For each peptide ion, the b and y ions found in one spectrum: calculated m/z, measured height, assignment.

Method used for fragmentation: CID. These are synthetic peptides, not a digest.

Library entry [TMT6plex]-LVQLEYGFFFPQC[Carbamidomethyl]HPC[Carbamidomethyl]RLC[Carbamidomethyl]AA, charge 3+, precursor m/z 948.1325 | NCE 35
295.658 1 y5^2+
343.254 7 b1
424.199 2 y7^2+
434.207 2 y4
442.323 8 b2
492.729 4 y8^2+
570.381 14 b3
572.744 7 y9^2+
590.308 13 y5
636.773 2 y10^2+
683.465 14 b4
685.300 56 y11^2+
750.339 9 y6
758.834 24 y12^2+
812.508 46 b5
832.368 19 y13^2+
847.391 100 y7
905.902 12 y14^2+
934.413 11 y15^2+
975.571 18 b6
984.450 28 y8
998.503 22 b14^2+
1015.945 8 y16^2+
1032.593 47 b7
1047.029 2 b15^2+
1080.466 3 y17^2+
1127.045 5 b16^2+
1137.008 6 y18^2+
1144.481 13 y9
1179.661 40 b8
1201.037 3 y19^2+
1205.095 8 b17^2+
1250.572 13 y20^2+
1261.637 9 b18^2+
1272.539 7 y10
1326.729 36 b9
1341.653 1 b19^2+
1369.592 70 y11
1473.798 53 b10
1516.661 15 y12
1663.729 4 y13
1698.909 3 b12
1810.797 1 y14
1858.940 3 b13
1867.819 1 y15

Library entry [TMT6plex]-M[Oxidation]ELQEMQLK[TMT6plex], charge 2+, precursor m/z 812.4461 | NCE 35
376.276 92 y1
377.206 30 b1
439.254 1 y5^2+
489.360 56 y2
506.248 42 b2
617.418 33 y3
619.332 29 b3
747.391 33 b4
748.459 100 y4
876.433 40 b5
877.501 60 y5
1005.560 42 y6
1007.474 25 b6
1118.644 48 y7
1135.532 31 b7
1247.687 35 y8
1248.617 74 b8

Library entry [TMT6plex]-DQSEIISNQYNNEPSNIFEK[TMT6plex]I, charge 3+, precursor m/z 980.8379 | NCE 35
345.197 6 b1
473.256 1 b2
489.360 7 y2
588.845 22 y8^2+
618.402 9 y3
653.366 1 y9^2+
689.330 13 b4
710.388 3 y10^2+
765.471 42 y4
767.409 12 y11^2+
802.414 24 b5
848.941 30 y12^2+
878.555 10 y5
912.970 10 y13^2+
915.498 72 b6
969.992 7 y14^2+
992.598 7 y6
1002.531 9 b7
1013.508 12 y15^2+
1070.050 6 y16^2+
1079.630 13 y7
1116.573 7 b8
1126.592 4 y17^2+
1176.683 100 y8
1234.629 1 y19^2+
1244.632 12 b9
1305.725 4 y9
1407.695 10 b10
1419.768 4 y10
1521.738 6 b11
1533.811 3 y11
1635.781 3 b12
1764.824 19 b13

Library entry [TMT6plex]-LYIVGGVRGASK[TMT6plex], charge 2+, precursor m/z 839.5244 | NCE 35
343.254 37 b1
376.276 27 y1
463.308 14 y2
480.793 11 y8^2+
506.318 82 b2
530.327 5 y9^2+
534.345 2 y3
572.856 2 b9^2+
586.869 1 y10^2+
591.366 46 y4
608.374 13 b10^2+
619.402 69 b3
651.890 6 b11^2+
668.401 18 y11^2+
718.470 62 b4
747.467 21 y5
775.492 32 b5
832.513 6 b6
903.557 12 y7
931.581 20 b7
960.579 100 y8
1059.647 80 y9
1087.682 21 b8
1144.704 3 b9
1172.731 38 y10
1215.741 10 b10
1302.773 12 b11
1335.795 61 y11